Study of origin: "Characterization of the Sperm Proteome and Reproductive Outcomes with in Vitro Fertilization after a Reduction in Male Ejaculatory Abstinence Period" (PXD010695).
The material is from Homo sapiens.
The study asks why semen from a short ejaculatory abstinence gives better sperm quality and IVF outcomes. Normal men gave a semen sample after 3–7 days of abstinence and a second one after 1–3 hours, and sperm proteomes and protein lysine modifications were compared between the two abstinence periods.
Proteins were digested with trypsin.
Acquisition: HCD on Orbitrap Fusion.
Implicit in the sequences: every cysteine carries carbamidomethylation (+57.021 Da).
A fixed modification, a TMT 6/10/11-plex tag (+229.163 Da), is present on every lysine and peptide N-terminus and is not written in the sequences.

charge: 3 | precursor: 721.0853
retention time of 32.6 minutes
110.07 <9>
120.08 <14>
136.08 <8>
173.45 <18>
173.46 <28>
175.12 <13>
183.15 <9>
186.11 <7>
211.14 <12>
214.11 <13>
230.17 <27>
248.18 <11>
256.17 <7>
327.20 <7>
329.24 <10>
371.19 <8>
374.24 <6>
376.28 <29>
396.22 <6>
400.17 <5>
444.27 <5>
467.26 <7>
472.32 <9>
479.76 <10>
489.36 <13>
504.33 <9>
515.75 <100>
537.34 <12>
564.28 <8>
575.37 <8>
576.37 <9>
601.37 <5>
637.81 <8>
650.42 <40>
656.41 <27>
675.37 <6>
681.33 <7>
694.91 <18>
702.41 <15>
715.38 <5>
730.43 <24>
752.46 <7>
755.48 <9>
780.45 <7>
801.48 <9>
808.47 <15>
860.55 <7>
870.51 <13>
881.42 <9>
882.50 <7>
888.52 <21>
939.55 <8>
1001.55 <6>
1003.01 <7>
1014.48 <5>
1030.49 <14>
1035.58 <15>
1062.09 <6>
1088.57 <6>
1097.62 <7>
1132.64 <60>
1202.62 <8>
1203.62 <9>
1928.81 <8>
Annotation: 650.42 [b4], 230.17 [intact tag], 656.41 [y6], 870.51 [y8], 175.12 [y1], 537.34 [b3], 1203.62 [y11 iso1], 755.48 [y7], 110.07 [immonium H], 1202.62 [y11], 860.55 [b6], 1088.57 [y10], 374.24 [b5++], 1001.55 [y9]
Candidate peptides:
1. HGLIPLVNSMDVPGILTR | 99%
Modified residues: only the fixed ones; Molecular formula: C94[13C]4H166N25[15N]O26S; Matched intensity: 22%; Bond coverage: 11 of 17; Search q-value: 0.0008; Protein's organism: Homo sapiens; Residues the ladder does not order: H1-L3, P13-T17